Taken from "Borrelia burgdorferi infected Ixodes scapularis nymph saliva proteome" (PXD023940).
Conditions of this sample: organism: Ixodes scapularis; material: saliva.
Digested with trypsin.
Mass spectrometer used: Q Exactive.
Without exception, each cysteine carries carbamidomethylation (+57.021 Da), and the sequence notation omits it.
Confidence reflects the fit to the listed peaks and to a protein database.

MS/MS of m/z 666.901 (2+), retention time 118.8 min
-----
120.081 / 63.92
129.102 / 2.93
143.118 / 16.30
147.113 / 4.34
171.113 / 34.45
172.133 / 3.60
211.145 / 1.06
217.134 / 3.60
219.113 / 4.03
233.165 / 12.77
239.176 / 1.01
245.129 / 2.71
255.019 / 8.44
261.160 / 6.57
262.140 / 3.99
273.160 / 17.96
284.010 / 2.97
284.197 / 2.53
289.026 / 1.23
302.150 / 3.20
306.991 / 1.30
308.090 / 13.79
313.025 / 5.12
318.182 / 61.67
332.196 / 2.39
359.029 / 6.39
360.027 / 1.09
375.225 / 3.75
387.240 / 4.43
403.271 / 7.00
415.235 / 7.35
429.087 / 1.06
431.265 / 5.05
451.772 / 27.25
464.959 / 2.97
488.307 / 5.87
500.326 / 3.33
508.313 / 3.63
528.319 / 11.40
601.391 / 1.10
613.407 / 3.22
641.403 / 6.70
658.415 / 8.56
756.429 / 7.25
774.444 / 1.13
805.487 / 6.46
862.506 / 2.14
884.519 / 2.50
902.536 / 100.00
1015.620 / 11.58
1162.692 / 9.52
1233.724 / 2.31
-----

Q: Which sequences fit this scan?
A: VAFLPFGLLLDK
Match confidence: near certain, 99%

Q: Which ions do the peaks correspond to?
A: {"147.11": "y1", "262.14": "y2", "375.23": "y3", "488.31": "y4", "601.39": "y5", "658.42": "y6", "805.49": "y7", "902.54": "y8", "451.77": "y8^2+", "1015.62": "y9", "508.31": "y9^2+", "1162.69": "y10", "1233.72": "y11", "171.11": "b2", "318.18": "b3", "431.27": "b4", "528.32": "b5", "129.10": "y1-H2O", "884.52": "y8-H2O", "143.12": "a2", "403.27": "a4", "500.33": "a5", "211.15": "int LP", "217.13": "int PF-CO", "219.11": "int AF", "233.17": "int FL-CO", "245.13": "int PF", "261.16": "int FL", "284.20": "int GLL", "302.15": "int PFG", "332.20": "int AFL", "415.24": "int LPFG", "641.40": "int PFGLLL", "120.08": "immonium F"}

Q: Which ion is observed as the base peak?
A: The peak at m/z 902.536 belongs to y8, i.e. the last 8 residues (PFGLLLDK), charge 1+.

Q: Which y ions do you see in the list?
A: y1, y2, y3, y4, y5, y6, y7, y8, y9, y10 and y11.

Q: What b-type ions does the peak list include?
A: b2, b3, b4 and b5.

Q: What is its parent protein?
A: Angiotensin-converting enzyme (IscW_ISCW016487, B7P1G7, Ixodes scapularis), residues 286 to 297.